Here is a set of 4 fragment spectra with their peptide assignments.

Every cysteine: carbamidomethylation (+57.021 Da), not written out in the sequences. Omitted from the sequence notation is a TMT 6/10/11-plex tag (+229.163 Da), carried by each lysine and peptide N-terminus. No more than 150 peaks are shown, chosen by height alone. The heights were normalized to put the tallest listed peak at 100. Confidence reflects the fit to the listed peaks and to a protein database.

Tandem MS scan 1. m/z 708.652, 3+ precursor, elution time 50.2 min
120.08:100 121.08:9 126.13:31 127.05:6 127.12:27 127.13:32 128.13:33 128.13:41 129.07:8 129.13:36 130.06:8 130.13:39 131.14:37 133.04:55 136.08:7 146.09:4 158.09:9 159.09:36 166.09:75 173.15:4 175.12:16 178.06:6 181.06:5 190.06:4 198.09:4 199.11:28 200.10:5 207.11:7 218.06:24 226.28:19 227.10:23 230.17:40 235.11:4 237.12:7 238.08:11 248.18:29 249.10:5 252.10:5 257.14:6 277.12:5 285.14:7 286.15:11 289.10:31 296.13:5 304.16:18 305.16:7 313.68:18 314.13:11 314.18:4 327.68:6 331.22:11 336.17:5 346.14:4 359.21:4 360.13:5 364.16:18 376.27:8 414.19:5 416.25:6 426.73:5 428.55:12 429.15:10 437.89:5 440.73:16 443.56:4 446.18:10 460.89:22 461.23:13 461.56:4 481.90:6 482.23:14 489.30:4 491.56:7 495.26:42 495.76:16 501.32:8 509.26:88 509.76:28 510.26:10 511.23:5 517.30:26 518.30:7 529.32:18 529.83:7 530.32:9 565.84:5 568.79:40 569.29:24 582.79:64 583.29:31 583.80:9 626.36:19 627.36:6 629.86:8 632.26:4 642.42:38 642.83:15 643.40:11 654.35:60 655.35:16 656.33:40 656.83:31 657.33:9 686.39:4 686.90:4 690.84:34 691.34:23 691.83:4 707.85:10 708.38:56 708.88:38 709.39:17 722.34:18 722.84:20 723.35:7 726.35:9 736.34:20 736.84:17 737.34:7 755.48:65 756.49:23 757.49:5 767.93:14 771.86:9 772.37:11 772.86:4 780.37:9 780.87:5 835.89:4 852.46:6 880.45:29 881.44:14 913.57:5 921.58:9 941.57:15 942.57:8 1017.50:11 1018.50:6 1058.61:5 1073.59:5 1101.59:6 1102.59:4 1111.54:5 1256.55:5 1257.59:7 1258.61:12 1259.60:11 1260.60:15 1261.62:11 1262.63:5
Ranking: {"TWHPEHFFCAQCGAF": "high, 99%"}
Modifications: only the fixed ones; Molecular formula: C95[13C]4H131N24[15N]O24S2; Stretches of unproven order: P4-E5, C12-G13
Annotation: Imm-F at 120.08 | Imm-F+i at 121.08 | reporter ion at 126.13 | reporter ion at 127.12 | reporter ion at 127.13 | reporter ion at 128.13 | reporter ion at 128.13 | reporter ion at 129.13 | reporter ion at 130.13 | reporter ion at 131.14 | Imm-C(cam) at 133.04 | Imm-W at 159.09 | y1 at 166.09 | cleaved tag at 230.17 | y2 at 237.12 | internal CGA at 289.10 | b3(2+) at 327.68 | b1 at 331.22 | internal CAQ at 360.13 | b5(2+) at 440.73 | a2 at 489.30 | b6(2+) at 509.26 | b6(2+)+i at 509.76 | b6(2+)+2i at 510.26 | internal PEHF at 511.23 | b2 at 517.30 | b2+i at 518.30 | b7(2+) at 582.79 | b7(2+)+i at 583.29 | b7(2+)+2i at 583.80 | a3 at 626.36 | a3+i at 627.36 | b3 at 654.35 | b3+i at 655.35 | b8(2+) at 656.33 | b8(2+)+i at 656.83 | b8(2+)+2i at 657.33 | b9(2+) at 736.34 | b9(2+)+i at 736.84 | b9(2+)+2i at 737.34 | b10(2+) at 771.86 | b10(2+)+i at 772.37 | b10(2+)+2i at 772.86 | b11(2+) at 835.89 | a5 at 852.46 | b5 at 880.45 | b6 at 1017.50 | b6+i at 1018.50

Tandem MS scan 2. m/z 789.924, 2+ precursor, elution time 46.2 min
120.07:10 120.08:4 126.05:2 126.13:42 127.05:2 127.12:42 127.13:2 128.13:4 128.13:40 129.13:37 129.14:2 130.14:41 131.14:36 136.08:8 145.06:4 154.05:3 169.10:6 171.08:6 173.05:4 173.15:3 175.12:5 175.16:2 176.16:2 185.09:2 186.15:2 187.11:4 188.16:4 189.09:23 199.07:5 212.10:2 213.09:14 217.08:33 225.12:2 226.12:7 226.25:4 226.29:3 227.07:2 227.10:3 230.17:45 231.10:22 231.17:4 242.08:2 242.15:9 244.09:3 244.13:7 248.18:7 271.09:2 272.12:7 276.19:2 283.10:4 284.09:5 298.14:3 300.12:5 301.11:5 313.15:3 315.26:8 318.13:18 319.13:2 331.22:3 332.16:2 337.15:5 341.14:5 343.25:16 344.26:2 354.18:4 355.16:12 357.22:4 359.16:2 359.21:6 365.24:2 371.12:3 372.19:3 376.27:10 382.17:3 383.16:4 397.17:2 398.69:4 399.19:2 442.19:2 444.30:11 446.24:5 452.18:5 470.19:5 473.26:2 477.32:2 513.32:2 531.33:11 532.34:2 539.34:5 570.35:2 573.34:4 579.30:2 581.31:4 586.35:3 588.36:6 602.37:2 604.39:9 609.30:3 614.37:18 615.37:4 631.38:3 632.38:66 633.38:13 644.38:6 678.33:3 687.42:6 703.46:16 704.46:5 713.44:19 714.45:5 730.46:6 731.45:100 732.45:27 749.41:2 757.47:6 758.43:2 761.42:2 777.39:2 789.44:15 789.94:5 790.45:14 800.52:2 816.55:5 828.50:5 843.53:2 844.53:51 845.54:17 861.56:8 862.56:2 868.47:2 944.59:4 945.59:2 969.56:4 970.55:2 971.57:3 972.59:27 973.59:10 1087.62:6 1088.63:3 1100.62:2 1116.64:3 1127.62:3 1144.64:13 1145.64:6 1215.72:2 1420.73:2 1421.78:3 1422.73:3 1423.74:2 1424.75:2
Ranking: {"LTSTVLQN(deam)GVSET": "high, 99%"}
Modifications: deamidation on N8; Molecular formula: C64[13C]4H116N15[15N]O26; Stretches of unproven order: V10-E12
Annotation: y1 at 120.07 | reporter ion at 126.13 | reporter ion at 127.12 | reporter ion at 127.13 | reporter ion at 128.13 | reporter ion at 128.13 | reporter ion at 129.13 | reporter ion at 129.14 | reporter ion at 130.14 | reporter ion at 131.14 | internal N(deam)G-CO at 145.06 | internal VS-H2O at 169.10 | internal TS-H2O at 171.08 | internal N(deam)G at 173.05 | internal VS at 187.11 | internal TS at 189.09 | internal SE-H2O at 199.07 | internal SE at 217.08 | internal GVS-H2O at 226.12 | cleaved tag at 230.17 | y2-H2O at 231.10 | cleaved tag+i at 231.17 | internal LQ at 242.15 | internal QN(deam) at 244.09 | internal GVS at 244.13 | internal N(deam)GV at 272.12 | internal QN(deam)G at 301.11 | a1 at 315.26 | y3-H2O at 318.13 | y3-H2O+i at 319.13 | b1 at 343.25 | b1+i at 344.26 | internal N(deam)GVS at 359.16 | b2 at 444.30 | b3-H2O at 513.32 | b3 at 531.33 | b3+i at 532.34 | a4 at 604.39 | b4-H2O at 614.37 | b4-H2O+i at 615.37 | b4 at 632.38 | b4+i at 633.38 | a5 at 703.46 | a5+i at 704.46 | b5-H2O at 713.44 | b5-H2O+i at 714.45 | b5 at 731.45 | b5+i at 732.45 | b6 at 844.53 | b6+i at 845.54 | a7 at 944.59 | a7+i at 945.59 | b7 at 972.59 | b7+i at 973.59 | b8 at 1087.62 | b8+i at 1088.63 | a9 at 1116.64 | b9-NH3 at 1127.62 | b9 at 1144.64 | b9+i at 1145.64

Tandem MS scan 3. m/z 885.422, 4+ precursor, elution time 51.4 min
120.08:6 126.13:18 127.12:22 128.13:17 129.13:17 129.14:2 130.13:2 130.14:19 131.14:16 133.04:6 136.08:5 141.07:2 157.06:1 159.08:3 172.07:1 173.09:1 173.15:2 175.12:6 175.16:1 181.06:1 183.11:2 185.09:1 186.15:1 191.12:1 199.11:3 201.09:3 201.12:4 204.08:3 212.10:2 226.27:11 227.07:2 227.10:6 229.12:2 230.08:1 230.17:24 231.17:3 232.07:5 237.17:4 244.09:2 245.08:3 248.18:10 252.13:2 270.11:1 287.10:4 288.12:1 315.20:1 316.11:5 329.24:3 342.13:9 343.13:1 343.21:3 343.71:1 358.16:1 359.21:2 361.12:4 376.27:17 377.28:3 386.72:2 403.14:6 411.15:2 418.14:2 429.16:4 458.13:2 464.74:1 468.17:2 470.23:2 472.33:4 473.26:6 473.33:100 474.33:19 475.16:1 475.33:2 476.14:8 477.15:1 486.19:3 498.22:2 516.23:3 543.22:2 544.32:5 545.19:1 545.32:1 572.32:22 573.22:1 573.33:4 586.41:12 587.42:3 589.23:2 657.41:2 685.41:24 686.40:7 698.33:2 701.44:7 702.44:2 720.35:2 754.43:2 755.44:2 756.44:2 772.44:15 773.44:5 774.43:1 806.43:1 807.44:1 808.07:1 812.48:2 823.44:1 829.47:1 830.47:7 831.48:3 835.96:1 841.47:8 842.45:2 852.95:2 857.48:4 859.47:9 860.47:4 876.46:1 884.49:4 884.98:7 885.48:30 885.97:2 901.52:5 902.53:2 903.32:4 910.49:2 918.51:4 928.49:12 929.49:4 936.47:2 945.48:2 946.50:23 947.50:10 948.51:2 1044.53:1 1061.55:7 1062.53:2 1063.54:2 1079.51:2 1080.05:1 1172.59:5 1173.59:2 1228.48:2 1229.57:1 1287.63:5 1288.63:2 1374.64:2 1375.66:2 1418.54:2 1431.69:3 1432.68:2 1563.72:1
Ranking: {"ENVISSSPEDSGMGNDISAEDICAEDIPK at M+1": "high, 98%"}
Modifications: only the fixed ones; Molecular formula: C140[13C]8H239N35[15N]2O58S2; Stretches of unproven order: P8-E9, M13-I22
Annotation: reporter ion at 126.13 | reporter ion at 127.12 | reporter ion at 128.13 | reporter ion at 129.13 | reporter ion at 129.14 | reporter ion at 130.13 | reporter ion at 130.14 | reporter ion at 131.14 | Imm-C(cam) at 133.04 | internal SA-H2O at 141.07 | internal SA at 159.08 | internal GN at 172.07 | internal AE-CO at 173.09 | internal IS-H2O at 183.11 | internal SP at 185.09 | internal PE-CO at 199.11 | internal AE at 201.09 | internal IS at 201.12 | internal CA-CO at 204.08 | internal ED-H2O at 227.07 | internal PE at 227.10 | internal DI at 229.12 | internal ND at 230.08 | cleaved tag at 230.17 | cleaved tag+i at 231.17 | internal CA at 232.07 | y2(2+) at 237.17 | internal ED at 245.08 | internal SAE-H2O at 270.11 | internal GND at 287.10 | internal SAE at 288.12 | internal AED at 316.11 | internal PED at 342.13 | internal PED+i at 343.13 | internal EDI at 358.16 | b1 at 359.21 | internal CAE at 361.12 | y1 at 376.27 | y1+i at 377.28 | internal SAED at 403.14 | internal MGND at 418.14 | b2 at 473.26 | y2 at 473.33 | y2+i at 474.33 | y2+2i at 475.33 | internal CAED at 476.14 | internal CAED+i at 477.15 | a3 at 544.32 | b3 at 572.32 | b3+i at 573.33 | y3 at 586.41 | y3+i at 587.42 | b4 at 685.41 | b4+i at 686.40 | y4 at 701.44 | y4+i at 702.44 | b5-H2O at 754.43 | b5-H2O+i at 755.44 | b5 at 772.44 | y5-H2O at 812.48 | y5 at 830.47 | a6 at 831.48 | b6-H2O at 841.47 | b6-NH3 at 842.45 | b6 at 859.47 | b6+i at 860.47 | y6 at 901.52 | a7 at 918.51 | b7-H2O at 928.49 | b7-H2O+i at 929.49 | b7 at 946.50 | b7+i at 947.50 | b7+2i at 948.51 | y7-NH3 at 1044.53 | y7 at 1061.55 | b9 at 1172.59 | b9+i at 1173.59 | b10 at 1287.63 | b10+i at 1288.63 | b11 at 1374.64 | b12 at 1431.69 | b12+i at 1432.68

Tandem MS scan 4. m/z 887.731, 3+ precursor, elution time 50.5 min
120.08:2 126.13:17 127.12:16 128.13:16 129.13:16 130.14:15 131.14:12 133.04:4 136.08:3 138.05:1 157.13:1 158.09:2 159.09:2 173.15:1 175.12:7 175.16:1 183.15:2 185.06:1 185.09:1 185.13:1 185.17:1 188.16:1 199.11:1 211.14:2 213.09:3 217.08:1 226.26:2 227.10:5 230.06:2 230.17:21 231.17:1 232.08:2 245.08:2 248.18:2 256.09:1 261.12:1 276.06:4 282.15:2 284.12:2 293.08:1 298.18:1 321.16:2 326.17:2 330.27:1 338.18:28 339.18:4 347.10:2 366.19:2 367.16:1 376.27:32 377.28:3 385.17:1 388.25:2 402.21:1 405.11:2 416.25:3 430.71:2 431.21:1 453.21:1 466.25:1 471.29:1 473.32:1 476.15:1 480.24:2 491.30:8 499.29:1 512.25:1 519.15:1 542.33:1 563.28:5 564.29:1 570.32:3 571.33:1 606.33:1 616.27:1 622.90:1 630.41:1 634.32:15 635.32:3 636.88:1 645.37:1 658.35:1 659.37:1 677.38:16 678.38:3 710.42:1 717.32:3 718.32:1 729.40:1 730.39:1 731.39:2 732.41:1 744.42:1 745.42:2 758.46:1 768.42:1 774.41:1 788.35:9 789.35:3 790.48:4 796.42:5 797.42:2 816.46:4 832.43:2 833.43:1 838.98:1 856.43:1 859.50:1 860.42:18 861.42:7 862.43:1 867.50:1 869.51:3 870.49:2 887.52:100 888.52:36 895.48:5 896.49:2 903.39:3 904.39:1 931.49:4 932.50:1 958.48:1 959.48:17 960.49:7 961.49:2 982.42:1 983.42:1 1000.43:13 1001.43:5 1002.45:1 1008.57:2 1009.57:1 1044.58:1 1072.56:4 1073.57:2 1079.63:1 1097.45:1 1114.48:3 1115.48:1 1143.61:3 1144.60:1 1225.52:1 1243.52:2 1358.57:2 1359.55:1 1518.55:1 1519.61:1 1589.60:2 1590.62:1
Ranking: {"WM(ox)APEVIACDENPDATYDYR": "high, 98%"}
Modifications: oxidation on M2; Molecular formula: C113[13C]4H170N27[15N]O39S2; Stretches of unproven order: P4-E5, C9-D10
Annotation: reporter ion at 126.13 | reporter ion at 127.12 | reporter ion at 128.13 | reporter ion at 129.13 | reporter ion at 130.14 | reporter ion at 131.14 | Imm-C(cam) at 133.04 | Imm-Y at 136.08 | internal IA-CO at 157.13 | y1-NH3 at 158.09 | Imm-W at 159.09 | y1 at 175.12 | internal PD-CO at 185.09 | internal IA at 185.13 | internal PE-CO at 199.11 | internal PD at 213.09 | internal DE-CO at 217.08 | internal PE at 227.10 | cleaved tag at 230.17 | cleaved tag+i at 231.17 | internal AC at 232.08 | internal DE at 245.08 | internal CD at 276.06 | internal PDA at 284.12 | y2-NH3 at 321.16 | internal PEV at 326.17 | y2 at 338.18 | y2+i at 339.18 | internal ACD at 347.10 | internal PDAT at 385.17 | a1 at 388.25 | internal CDE at 405.11 | b1 at 416.25 | y3 at 453.21 | b2-CH4SO at 499.29 | internal CDEN at 519.15 | b2 at 563.28 | b2+i at 564.29 | a3 at 606.33 | y4 at 616.27 | b3 at 634.32 | b3+i at 635.32 | y5 at 717.32 | y5+i at 718.32 | y6 at 788.35 | y6+i at 789.35 | b5-CH4SO at 796.42 | b5-CH4SO+i at 797.42 | a5 at 832.43 | a5+i at 833.43 | b5 at 860.42 | b5+i at 861.42 | b5+2i at 862.43 | b6-CH4SO at 895.48 | b6-CH4SO+i at 896.49 | y7 at 903.39 | y7+i at 904.39 | a6 at 931.49 | a6+i at 932.50 | b6 at 959.48 | b6+i at 960.49 | b6+2i at 961.49 | y8-H2O at 982.42 | y8-NH3 at 983.42 | y8 at 1000.43 | y8+i at 1001.43 | b7-CH4SO at 1008.57 | b7-CH4SO+i at 1009.57 | b7 at 1072.56 | b7+i at 1073.57 | y9-NH3 at 1097.45 | y9 at 1114.48 | y9+i at 1115.48 | b8 at 1143.61 | b8+i at 1144.60 | y10-H2O at 1225.52 | y10 at 1243.52 | y13 at 1589.60

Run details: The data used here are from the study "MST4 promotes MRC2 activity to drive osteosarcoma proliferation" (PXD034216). Organism: Homo sapiens. Recorded for this sample: strain: SaOS-2; material: osteosarcoma cells; tmt mix: MST4 overexpression and empty vector control, three replicates each. Protease: trypsin. For these measurements the instrument was Orbitrap Fusion and fragmentation was done by HCD.